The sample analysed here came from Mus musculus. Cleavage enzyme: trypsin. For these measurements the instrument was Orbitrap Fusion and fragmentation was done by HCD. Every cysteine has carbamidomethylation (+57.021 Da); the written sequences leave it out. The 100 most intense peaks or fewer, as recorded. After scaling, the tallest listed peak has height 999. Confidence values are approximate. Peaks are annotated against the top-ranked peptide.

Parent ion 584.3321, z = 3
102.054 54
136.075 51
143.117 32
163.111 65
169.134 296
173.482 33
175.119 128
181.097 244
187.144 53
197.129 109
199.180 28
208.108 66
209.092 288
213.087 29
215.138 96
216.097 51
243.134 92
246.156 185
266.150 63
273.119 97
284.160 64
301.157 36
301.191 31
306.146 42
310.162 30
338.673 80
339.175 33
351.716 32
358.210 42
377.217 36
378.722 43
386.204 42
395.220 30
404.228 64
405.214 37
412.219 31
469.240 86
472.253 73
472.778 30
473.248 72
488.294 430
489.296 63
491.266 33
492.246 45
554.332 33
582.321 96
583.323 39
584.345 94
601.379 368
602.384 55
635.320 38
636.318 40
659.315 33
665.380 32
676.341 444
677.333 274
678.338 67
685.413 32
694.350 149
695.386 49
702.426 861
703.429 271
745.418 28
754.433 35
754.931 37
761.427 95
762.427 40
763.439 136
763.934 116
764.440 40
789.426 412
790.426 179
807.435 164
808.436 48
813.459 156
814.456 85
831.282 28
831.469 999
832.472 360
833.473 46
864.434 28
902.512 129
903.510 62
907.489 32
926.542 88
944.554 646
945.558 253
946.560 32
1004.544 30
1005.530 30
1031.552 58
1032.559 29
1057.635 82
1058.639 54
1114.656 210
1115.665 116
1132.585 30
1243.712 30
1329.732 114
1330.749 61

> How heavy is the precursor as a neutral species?
Taking the proton mass 1.00728 off the m/z and then multiplying by 3 gives 1749.974 Da.

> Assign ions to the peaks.
175.12 [y1] | 246.16 [y2] | 488.29 [y3] | 601.38 [y4] | 301.19 [y4(2+)] | 702.43 [y5] | 351.72 [y5(2+)] | 831.47 [y6] | 944.55 [y7] | 472.78 [y7(2+)] | 1057.64 [y8] | 1114.66 [y9] | 665.38 [y11(2+)] | 763.44 [y13(2+)] | 694.35 [b7] | 807.44 [b8] | 813.46 [y6-H2O] | 926.54 [y7-H2O] | 754.43 [y13-H2O(2+)] | 754.93 [y13-NH3(2+)] | 208.11 [b2-H2O] | 209.09 [b2-NH3] | 306.15 [b3-NH3] | 404.23 [b4-H2O] | 405.21 [b4-NH3] | 491.27 [b5-H2O] | 492.25 [b5-NH3] | 676.34 [b7-H2O] | 789.43 [b8-H2O] | 902.51 [b9-H2O] | 1031.55 [b10-H2O] | 169.13 [int. PV-CO] | 187.14 [int. TL-CO] | 197.13 [int. PV] | 215.14 [int. TL] | 216.10 [int. SQ] | 243.13 [int. LE] | 266.15 [int. PVS-H2O] | 273.12 [int. SQG] | 284.16 [int. PVS] | 386.20 [int. SQGL] | 412.22 [int. PVSQ] | 469.24 [int. PVSQG] | 582.32 [int. PVSQGL] | 102.05 [imm. E] | 489.30 [y3 M+1] | 583.32 [int. PVSQGL M+1] | 602.38 [y4 M+1] | 703.43 [y5 M+1] | 763.93 [y13(2+) M+1] | 764.44 [y13(2+) M+2] | 790.43 [b8-H2O M+1] | 808.44 [b8 M+1] | 814.46 [y6-H2O M+1] | 832.47 [y6 M+1] | 833.47 [y6 M+2] | 903.51 [b9-H2O M+1] | 945.56 [y7 M+1] | 946.56 [y7 M+2] | 1032.56 [b10-H2O M+1] | 1058.64 [y8 M+1] | 1115.67 [y9 M+1]

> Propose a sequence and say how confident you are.
QPPVSQGLLETLK[+114.0429]AR, confident